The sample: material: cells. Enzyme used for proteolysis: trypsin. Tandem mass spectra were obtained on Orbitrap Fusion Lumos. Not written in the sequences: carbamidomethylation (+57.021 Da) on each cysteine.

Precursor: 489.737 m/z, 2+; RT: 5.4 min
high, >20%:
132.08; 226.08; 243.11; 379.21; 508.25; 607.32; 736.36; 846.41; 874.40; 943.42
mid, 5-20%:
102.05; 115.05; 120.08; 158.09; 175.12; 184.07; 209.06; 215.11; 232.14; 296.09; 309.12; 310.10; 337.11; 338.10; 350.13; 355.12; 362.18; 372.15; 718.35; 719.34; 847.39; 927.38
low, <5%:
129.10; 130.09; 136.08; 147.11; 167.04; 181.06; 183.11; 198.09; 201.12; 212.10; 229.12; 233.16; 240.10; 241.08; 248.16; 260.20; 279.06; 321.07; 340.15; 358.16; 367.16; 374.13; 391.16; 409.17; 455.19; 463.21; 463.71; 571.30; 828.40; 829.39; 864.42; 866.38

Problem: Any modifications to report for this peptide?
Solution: The answer is no.

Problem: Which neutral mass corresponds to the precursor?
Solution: 977.459 Da = 2 × (m/z − 1.00728).

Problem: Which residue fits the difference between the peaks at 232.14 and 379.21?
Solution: Observed 147.07, residue mass 147.07, matched to phenylalanine (F).

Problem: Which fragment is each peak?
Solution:
m/z 175.12: y1 +R
m/z 232.14: y2 +G
m/z 379.21: y3 +F
m/z 508.25: y4 +E
m/z 607.32: y5 +V
m/z 736.36: y6 +E
m/z 864.42: y7 +Q
m/z 243.11: b2 +NQ
m/z 372.15: b3 +E
m/z 158.09: y1-NH3
m/z 362.18: y3-NH3
m/z 718.35: y6-H2O
m/z 719.34: y6-NH3
m/z 846.41: y7-H2O
m/z 847.39: y7-NH3
m/z 226.08: b2-NH3
m/z 355.12: b3-NH3
m/z 215.11: a2
m/z 201.12: internal EV-CO
m/z 229.12: internal EV
m/z 340.15: internal EVE-H2O
m/z 358.16: internal EVE
m/z 102.05: E immonium
m/z 120.08: F immonium

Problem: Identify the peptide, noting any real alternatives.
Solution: NQEVEFGR (99%)

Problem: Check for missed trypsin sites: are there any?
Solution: There are none.

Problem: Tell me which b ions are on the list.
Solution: b2 and b3.

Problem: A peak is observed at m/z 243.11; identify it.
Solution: Peak m/z 243.11 -> b2: the first 2 residues (NQ), charge 1+.

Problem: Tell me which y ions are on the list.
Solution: y1, y2, y3, y4, y5, y6 and y7.